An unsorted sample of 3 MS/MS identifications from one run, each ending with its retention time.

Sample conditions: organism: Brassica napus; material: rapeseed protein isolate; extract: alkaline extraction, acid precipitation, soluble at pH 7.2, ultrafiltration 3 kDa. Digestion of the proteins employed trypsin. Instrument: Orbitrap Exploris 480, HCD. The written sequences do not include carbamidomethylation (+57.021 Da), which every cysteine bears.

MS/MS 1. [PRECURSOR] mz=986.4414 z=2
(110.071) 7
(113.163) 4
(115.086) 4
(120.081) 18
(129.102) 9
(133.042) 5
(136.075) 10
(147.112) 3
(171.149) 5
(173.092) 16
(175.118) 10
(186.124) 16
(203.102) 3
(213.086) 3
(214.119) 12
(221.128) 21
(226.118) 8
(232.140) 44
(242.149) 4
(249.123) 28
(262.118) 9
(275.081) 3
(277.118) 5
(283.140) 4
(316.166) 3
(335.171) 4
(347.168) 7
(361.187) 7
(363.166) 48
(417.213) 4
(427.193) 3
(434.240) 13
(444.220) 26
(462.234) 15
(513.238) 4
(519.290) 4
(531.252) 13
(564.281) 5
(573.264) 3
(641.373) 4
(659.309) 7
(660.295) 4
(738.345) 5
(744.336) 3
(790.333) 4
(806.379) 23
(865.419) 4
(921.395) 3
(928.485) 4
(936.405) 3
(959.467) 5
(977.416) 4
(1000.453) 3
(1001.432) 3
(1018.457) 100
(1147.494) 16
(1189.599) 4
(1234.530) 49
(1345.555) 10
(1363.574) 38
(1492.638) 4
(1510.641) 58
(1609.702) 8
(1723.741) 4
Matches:
1) TFNVFESEPDFQSPN(+0.98)GR: 99%
Peak identities:
mz,ion
1018.46,y9
1510.64,y13
1234.53,y11
363.17,b3
232.14,y2
1363.57,y12
249.12,b2
444.22,y4
806.38,y7
221.13,a2
120.08,imm F
186.12,int(NV-28)
1147.49,y10
462.23,b4
531.25,y5
434.24,a4
214.12,int(NV)
175.12,y1
1345.56,y12-18
262.12,int(FN)
1609.70,y14
347.17,y3
361.19,int(FNV)
659.31,y6
277.12,int(FE)
738.35,b6
335.17,a3
1492.64,y13-18
1723.74,y15
513.24,y5-18
427.19,y4-17
936.41,b8-18
213.09,int(PD)
1000.45,y9-18
1001.43,y9-17
RT (min): 57.6

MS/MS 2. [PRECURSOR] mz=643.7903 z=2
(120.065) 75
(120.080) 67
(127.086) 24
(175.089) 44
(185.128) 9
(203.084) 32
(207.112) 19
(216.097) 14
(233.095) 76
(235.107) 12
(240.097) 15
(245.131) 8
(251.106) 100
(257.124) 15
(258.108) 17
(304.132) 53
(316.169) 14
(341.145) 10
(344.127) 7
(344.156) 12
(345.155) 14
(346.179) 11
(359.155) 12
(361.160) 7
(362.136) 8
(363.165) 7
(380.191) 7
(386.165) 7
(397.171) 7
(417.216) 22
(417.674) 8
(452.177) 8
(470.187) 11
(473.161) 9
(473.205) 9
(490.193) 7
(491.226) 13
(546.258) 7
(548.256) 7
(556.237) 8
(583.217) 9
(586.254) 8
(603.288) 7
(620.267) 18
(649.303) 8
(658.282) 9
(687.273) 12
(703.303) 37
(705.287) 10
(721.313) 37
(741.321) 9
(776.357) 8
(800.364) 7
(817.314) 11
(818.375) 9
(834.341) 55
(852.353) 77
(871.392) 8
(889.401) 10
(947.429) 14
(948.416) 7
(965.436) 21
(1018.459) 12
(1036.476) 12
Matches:
1) FSQQETMLAMT: 99%
Peak identities:
mz,ion
251.11,y2
852.35,b7
233.10,y2-18
120.07,y1
120.08,imm F
834.34,b7-18
304.13,y3-18
175.09,int(AM-28)
721.31,b6
703.30,b6-18
203.08,int(AM)
417.22,y4-18
965.44,b8
207.11,a2
620.27,b5
258.11,int(QE)
257.12,int(QQ)
240.10,int(QE-18)
216.10,int(SQ)
947.43,b8-18
316.17,int(MLA)
345.16,b3-18
491.23,b4
344.16,int(SQQ)
235.11,b2
1036.48,b9
359.16,int(QET)
1018.46,b9-18
346.18,int(TML)
341.15,int(QET-18)
185.13,int(LA)
362.14,int(ETM)
245.13,int(ML)
649.30,y6-18
363.17,b3
386.17,int(QQE)
948.42,b8-17
490.19,int(QETM)
344.13,int(ETM-18)
548.26,y5-18
RT (min): 55.2

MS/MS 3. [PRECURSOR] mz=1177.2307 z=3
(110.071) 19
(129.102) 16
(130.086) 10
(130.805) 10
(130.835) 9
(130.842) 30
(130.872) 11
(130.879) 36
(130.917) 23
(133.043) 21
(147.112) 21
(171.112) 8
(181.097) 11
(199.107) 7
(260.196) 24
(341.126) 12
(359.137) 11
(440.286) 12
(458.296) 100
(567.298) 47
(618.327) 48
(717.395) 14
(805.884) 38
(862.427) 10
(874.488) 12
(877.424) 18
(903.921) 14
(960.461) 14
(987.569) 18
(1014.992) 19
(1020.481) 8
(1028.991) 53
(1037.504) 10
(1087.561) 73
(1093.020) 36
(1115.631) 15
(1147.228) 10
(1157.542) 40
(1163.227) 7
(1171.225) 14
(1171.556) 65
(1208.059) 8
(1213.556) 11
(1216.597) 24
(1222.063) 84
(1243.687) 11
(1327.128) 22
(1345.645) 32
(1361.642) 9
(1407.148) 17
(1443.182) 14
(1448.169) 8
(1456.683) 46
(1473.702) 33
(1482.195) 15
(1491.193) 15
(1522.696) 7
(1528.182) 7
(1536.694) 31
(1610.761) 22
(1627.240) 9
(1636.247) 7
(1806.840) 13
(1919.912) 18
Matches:
1) GPQQRPPLLQQCCNELHQEEPLCVCPTLK: 99%
Peak identities:
mz,ion
458.30,y4
1222.06,b20^2
1087.56,y9
1171.56,parent-17^3
1028.99,b17^2
618.33,y5
567.30,b5
1456.68,b24^2
1157.54,b19^2
805.88,y13^2
1093.02,b18^2
1473.70,y12
1345.65,y11
1536.69,b25^2
1216.60,y10
260.20,y2
1610.76,y13
1327.13,b22^2
147.11,y1
133.04,imm C(cam)
110.07,imm H
877.42,y7
987.57,b9
1919.91,b16
1407.15,b23^2
129.10,y1-18
1115.63,b10
1482.20,y24^2
903.92,b15^2
960.46,b16^2
1171.23,parent-18^3
717.40,y6
1806.84,b15
341.13,int(CPT-18)
440.29,y4-18
874.49,b8
1213.56,b20-17^2
1243.69,b11
359.14,int(CPT)
181.10,int(PT-18)
862.43,y14^2
130.09,y1-17
1627.24,b27-17^2
1448.17,b24-17^2
171.11,int(PT-28)
1020.48,b17-17^2
1528.18,b25-17^2
199.11,int(PT)
RT (min): 46.3